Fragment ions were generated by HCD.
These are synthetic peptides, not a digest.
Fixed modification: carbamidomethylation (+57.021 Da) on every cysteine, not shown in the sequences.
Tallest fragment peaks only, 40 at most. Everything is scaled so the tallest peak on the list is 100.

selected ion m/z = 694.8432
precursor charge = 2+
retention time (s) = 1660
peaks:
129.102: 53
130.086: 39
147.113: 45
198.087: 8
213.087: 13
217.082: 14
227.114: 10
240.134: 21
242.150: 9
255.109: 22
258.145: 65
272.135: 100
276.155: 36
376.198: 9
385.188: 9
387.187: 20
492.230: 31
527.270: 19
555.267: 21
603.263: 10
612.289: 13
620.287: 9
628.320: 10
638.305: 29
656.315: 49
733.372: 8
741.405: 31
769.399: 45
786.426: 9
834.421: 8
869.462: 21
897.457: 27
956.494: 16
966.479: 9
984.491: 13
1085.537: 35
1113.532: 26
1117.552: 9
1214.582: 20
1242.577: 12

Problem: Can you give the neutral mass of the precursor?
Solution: The value is 1387.672 Da, the product of (m/z − 1.00728) and 2.

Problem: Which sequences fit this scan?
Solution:
* RDPWTLQSEEK (near certain)

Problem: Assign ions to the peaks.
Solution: b2 (272.14) | y2-H2O (258.15) | y1-H2O (129.10) | b5 (656.32) | b6 (769.40) | y1 (147.11) | y1-NH3 (130.09) | y2 (276.16) | a9 (1085.54) | y4 (492.23) | a6 (741.41) | b5-H2O (638.31) | b7 (897.46) | b9 (1113.53) | b2-NH3 (255.11) | b4 (555.27) | a7 (869.46) | y3-H2O (387.19) | a10 (1214.58) | a4 (527.27) | a8 (956.49) | int(SE) (217.08) | int(DP) (213.09) | b8 (984.49) | b10 (1242.58) | y5-NH3 (603.26) | a5 (628.32) | y9 (1117.55) | b8-H2O (966.48) | b6-H2O++ (376.20) | y5 (620.29) | int(LQ) (242.15) | int(PWT) (385.19) | y6 (733.37) | y7 (834.42)

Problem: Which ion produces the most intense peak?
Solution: It is b2 at m/z 272.135: the first 2 residues (RD), charge 1+.